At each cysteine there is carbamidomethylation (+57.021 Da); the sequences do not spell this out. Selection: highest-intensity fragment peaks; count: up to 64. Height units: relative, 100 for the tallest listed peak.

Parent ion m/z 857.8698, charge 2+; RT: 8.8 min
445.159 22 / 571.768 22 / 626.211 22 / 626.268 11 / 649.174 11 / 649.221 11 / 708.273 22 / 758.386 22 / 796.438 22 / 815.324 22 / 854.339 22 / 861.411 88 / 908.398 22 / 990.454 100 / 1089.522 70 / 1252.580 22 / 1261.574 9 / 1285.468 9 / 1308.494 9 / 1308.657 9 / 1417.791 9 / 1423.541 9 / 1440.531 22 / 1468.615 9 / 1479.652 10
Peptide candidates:
1) SCTNYVEPSDSQTAR	90%
Modifications: only the fixed ones; Elemental formula: C68H107N21O29S; Precursor mass error: -0.8 ppm; Matched intensity: 53%; Cleavages seen: 4 of 14; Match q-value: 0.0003; Neutral mass: 1713.725 Da
Peak identities:
990.454 y9
861.411 y8
1089.522 y10
708.273 b6-NH3
854.339 b7
1252.580 y11

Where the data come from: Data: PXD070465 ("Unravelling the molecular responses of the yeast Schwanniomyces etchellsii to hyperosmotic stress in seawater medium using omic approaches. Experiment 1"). Conditions of this sample: organism: Schwanniomyces etchellsii; strain: CECT 11406; material: yeast cells. The digestion used trypsin. What were the spectra measured on? TripleTOF 6600+.